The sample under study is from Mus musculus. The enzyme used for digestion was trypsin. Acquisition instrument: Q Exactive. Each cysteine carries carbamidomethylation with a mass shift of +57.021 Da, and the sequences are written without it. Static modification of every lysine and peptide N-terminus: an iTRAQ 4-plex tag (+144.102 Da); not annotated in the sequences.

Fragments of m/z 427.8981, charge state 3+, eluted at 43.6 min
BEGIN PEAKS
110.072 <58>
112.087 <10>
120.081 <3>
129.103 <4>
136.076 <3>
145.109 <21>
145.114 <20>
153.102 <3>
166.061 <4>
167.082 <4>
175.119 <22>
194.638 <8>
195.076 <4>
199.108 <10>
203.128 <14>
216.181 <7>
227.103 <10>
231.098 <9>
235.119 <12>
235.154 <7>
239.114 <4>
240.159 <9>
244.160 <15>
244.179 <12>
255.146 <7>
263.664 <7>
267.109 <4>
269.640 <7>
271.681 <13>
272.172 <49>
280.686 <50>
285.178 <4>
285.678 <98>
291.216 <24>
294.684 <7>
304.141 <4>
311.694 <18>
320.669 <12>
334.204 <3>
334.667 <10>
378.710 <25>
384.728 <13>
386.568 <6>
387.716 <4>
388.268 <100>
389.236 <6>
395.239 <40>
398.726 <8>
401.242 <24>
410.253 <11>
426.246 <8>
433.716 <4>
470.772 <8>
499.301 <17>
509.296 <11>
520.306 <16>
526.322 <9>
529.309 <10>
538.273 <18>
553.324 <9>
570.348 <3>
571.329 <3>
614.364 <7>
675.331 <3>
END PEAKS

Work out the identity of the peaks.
{"imm R-NH3": 112.09, "whole tag": 145.11, "y2++": 194.64, "a1": 216.18, "b3-H2O++": 235.15, "b3++": 244.16, "b1": 244.18, "b4-H3PO4++": 285.68, "y1": 291.22, "b5-H3PO4++": 334.20, "b4++": 334.67, "y2": 388.27, "precursor-H3PO4+++": 395.24, "b6-H3PO4++": 398.73, "y7-H3PO4++": 470.77, "y3-H2O": 499.30, "b4-H3PO4": 570.35, "y4": 614.36}

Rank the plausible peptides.
VSRT[Phospho]PEPK (0.85); VS[Phospho]RTPEPK (0.10)
Same sequence; the site is what is uncertain.

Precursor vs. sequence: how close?
The m/z calculates to 427.8984, so the error is -0.7 ppm.

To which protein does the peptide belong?
Serine/arginine repetitive matrix protein 1 (Srrm1, Q52KI8), residues 742 to 749.

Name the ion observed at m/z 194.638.
That peak, m/z 194.638, is y2++: the last 2 residues (PK), charge 2+.